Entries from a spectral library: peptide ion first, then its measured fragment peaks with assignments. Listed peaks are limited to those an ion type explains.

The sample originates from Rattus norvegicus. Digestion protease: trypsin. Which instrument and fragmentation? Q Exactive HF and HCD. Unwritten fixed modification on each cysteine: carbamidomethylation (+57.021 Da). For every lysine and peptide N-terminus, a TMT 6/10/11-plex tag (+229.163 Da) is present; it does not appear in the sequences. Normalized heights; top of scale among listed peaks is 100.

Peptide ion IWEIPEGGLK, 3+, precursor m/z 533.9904
199.11 (28%)(internal PE-CO) 227.10 (24%)(internal PE) 230.17 (40%)(cleaved tag) 284.12 (8%)(internal PEG) 343.25 (18%)(b1) 376.28 (94%)(y1)
415.25 (24%)(y6²⁺) 489.36 (11%)(y2) 529.33 (15%)(b2) 546.38 (14%)(y3) 603.40 (52%)(y4) 630.38 (12%)(a3)
658.38 (100%)(b3) 714.44 (8%)(y5-H2O) 732.45 (24%)(y5) 829.50 (22%)(y6)
Certainty: 99%

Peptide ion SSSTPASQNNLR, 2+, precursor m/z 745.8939
158.09 (10%)(y1-NH3) 175.12 (86%)(y1) 230.17 (83%)(cleaved tag) 271.18 (11%)(y2-NH3) 288.20 (17%)(y2) 317.20 (43%)(b1)
385.22 (13%)(y3-NH3) 404.24 (33%)(b2) 491.27 (38%)(b3) 564.32 (25%)(a4) 574.31 (20%)(b4-H2O) 592.32 (100%)(b4)
731.39 (24%)(y6) 732.41 (12%)(a6) 736.89 (62%)(p-H2O²⁺) 737.38 (47%)(p-NH3²⁺) 760.40 (41%)(b6) 847.44 (21%)(b7)
882.45 (11%)(y8-NH3) 899.47 (96%)(y8) 975.50 (11%)(b8) 1000.52 (14%)(y9) 1087.55 (27%)(y10) 1089.55 (14%)(b9)
1174.59 (31%)(y11) 1203.58 (13%)(b10)
Certainty: 99%